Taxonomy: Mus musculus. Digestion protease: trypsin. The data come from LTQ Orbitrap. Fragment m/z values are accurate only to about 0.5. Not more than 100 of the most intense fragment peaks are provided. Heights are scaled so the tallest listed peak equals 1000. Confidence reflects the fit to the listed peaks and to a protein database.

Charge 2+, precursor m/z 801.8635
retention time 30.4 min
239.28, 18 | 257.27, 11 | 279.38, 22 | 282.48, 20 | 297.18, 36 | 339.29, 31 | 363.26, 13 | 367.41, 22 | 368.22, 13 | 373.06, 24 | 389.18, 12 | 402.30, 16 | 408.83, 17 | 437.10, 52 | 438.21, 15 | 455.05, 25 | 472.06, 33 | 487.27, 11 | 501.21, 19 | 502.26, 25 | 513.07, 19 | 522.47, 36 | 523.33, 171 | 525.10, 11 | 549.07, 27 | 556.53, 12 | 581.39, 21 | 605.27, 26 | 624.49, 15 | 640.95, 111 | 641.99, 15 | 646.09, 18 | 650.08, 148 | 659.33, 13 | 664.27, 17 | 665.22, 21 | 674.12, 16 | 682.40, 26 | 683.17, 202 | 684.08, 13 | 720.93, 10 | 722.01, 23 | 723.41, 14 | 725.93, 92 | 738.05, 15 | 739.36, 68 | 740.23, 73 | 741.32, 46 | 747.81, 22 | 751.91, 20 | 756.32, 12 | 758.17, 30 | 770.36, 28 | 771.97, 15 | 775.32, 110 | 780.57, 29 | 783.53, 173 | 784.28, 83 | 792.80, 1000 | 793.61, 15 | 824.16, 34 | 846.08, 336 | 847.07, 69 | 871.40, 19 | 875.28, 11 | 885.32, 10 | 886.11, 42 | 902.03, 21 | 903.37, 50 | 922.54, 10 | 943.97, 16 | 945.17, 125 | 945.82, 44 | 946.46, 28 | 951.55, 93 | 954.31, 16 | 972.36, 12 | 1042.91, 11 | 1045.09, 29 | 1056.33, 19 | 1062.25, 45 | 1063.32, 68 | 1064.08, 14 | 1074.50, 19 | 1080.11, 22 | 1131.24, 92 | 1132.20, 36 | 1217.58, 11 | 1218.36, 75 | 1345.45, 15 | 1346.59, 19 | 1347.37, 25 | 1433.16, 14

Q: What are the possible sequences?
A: QQGASGEVYC(cam)PSGEK(+6) (0.99)

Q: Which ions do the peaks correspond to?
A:
792.80: precursor-H2O²⁺
846.08: y7
683.17: y6
523.33: y5
945.17: y8
640.95: b7-NH3
1131.24: y10
1218.36: y11
740.23: b8-NH3
847.07: y7 isotope
1063.32: b10-NH3
739.36: b8-H2O
903.37: b9-NH3
741.32: b8-NH3 isotope
1062.25: b10-H2O
1132.20: y10 isotope
472.06: b5
339.29: y3
455.05: b5-NH3
1080.11: b10
641.99: b7-NH3 isotope
684.08: y6 isotope

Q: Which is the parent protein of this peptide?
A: Interferon regulatory factor 2-binding protein 2 (Irf2bp2, E9Q1P8), residues 523 to 537.